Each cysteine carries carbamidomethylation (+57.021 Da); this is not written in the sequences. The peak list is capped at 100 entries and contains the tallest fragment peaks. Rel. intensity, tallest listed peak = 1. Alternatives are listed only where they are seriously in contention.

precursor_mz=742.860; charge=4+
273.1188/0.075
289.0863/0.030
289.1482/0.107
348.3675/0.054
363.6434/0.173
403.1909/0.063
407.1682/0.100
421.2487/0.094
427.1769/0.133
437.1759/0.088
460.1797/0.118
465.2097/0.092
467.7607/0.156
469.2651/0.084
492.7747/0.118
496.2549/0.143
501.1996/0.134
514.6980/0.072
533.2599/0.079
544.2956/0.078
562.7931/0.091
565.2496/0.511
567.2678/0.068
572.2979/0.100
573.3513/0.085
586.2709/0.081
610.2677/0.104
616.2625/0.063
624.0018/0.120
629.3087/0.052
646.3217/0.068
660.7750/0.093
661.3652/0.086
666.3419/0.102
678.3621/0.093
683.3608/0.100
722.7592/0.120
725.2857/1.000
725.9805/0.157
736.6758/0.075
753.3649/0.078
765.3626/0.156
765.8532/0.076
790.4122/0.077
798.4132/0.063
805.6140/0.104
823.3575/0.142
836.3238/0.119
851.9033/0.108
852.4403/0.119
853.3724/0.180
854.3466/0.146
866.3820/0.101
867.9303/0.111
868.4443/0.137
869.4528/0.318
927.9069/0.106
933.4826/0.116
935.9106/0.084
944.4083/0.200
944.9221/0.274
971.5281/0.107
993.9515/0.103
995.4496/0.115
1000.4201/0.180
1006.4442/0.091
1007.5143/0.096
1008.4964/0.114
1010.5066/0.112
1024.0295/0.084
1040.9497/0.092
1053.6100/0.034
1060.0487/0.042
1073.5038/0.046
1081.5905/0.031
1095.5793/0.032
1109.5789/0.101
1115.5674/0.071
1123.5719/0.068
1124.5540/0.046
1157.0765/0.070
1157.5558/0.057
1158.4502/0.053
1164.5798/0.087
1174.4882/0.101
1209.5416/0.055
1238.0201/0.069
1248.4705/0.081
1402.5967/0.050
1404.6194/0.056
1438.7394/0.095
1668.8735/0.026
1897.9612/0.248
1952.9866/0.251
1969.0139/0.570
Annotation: 565.2496 (y5); 725.2857 (y6 +C); 427.1769 (y7++ +Q); 1000.4201 (y8 +F); 1402.5967 (y12); 765.8532 (y13++ +K); 823.3575 (y14++ +D); 944.4083 (y16++ +NQ); 993.9515 (y17++ +V); 421.2487 (b4); 869.4528 (b8); 1081.5905 (b10 +LV); 1438.7394 (b13 +NQD); 1897.9612 (b17); 1969.0139 (b18 +A); 836.3238 (y7-NH3); 935.9106 (y16-NH3++); 1053.6100 (a10)
Interpretation: AVHLFVDSLVNQDKPSFAFQCTDSSR 0.90
Mods: only the fixed ones
Theoretical neutral mass: 2967.4185 Da
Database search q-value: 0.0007
From protein: Endothelial lipase (Lipg, Q9WVG5)
Observed mass: 2967.411 Da
Residues the ladder does not order: A1-L4, F5-S8, N11-Q12, P15-F17, T22-R26

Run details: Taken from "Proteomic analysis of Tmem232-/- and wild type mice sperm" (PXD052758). Source organism: Mus musculus. The sample: material: sperm from caudal epididymis; time: 8 weeks old; multiplexed genotypes: Tmem232 knockout and wild type. The digest was prepared with trypsin. Source instrument: timsTOF Pro. Where isotope peaks gave a fragment's charge, it was converted to its singly charged m/z.